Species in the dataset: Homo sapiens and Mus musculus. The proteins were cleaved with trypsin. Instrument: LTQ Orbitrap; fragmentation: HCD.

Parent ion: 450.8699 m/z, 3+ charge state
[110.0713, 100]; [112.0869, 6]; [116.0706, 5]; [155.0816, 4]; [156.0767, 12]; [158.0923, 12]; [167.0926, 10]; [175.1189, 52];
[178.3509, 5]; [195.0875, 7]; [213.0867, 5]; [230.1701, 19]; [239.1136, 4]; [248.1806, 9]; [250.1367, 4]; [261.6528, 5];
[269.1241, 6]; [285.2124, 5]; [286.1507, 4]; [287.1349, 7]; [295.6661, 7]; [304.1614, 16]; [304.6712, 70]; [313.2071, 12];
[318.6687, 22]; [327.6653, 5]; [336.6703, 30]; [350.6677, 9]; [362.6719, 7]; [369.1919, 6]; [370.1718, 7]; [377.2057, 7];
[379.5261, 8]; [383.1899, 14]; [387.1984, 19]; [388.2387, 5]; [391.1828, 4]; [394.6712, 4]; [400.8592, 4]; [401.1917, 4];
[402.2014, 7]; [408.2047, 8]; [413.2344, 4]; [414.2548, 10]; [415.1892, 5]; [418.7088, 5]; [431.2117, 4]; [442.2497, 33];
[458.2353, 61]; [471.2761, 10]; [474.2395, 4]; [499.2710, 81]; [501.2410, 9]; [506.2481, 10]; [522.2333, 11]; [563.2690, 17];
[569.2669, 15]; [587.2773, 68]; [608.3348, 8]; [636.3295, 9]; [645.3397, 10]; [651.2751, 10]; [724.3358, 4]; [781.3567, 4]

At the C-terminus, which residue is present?
R, that is, arginine.

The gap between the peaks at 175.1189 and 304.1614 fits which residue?
The gap is 129.0425, which matches glutamate (E), residue mass 129.0426.

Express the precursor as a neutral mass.
It is 1349.588 Da, since (m/z − 1.00728) × 3 gives that value.

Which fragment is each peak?
- y1, 175.1189
- y2, 304.1614
- y4, 522.2333
- y5, 651.2751
- y6(2+), 394.6712
- b1, 377.2057
- b2, 506.2481
- b3, 563.2690
- b4(2+), 350.6677
- b5(2+), 415.1892
- y1-17, 158.0923
- y2-18, 286.1507
- y2-17, 287.1349
- y3-64, 387.1984
- y4-64, 458.2353
- y5-64, 587.2773
- y6-64, 724.3358
- y6-64(2+), 362.6719
- y7-64, 781.3567
- b2-64, 442.2497
- b3-64, 499.2710
- b4-64, 636.3295
- imm. H, 110.0713
- imm. R-17, 112.0869
- whole tag, 230.1701

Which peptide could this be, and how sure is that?
- (tmt)-M(ox)EGHEAM(ox)ER	confident, 99%

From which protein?
Transcriptional repressor p66-beta (GATAD2B, Q8WXI9, Homo sapiens), residues 34 to 42; it is shared, with other genes numbering 1.

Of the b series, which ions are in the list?
b1, b2, b3, b4 and b5.